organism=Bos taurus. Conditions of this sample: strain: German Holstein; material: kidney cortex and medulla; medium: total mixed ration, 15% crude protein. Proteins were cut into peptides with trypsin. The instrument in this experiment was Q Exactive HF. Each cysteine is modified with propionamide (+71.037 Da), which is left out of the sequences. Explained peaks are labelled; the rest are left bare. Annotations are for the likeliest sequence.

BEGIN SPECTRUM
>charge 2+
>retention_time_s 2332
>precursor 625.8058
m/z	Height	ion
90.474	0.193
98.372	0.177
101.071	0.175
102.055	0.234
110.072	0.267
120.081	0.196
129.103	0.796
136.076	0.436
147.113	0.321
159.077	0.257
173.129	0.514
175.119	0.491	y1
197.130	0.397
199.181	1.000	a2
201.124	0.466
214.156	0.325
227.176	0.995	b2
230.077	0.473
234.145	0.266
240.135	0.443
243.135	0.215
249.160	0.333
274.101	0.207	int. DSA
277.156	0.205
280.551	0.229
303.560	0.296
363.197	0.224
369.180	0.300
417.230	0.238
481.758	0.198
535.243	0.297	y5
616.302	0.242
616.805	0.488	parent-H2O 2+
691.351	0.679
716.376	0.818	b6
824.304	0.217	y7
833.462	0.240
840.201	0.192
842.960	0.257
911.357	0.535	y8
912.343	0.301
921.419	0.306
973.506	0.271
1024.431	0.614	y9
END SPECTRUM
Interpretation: ILLSCDSASDR, probability 99%
Molecular formula: C50H87N15O20S | Theoretical neutral mass: 1249.5973 Da | Species: Bos taurus | Measured neutral mass: 1249.597 Da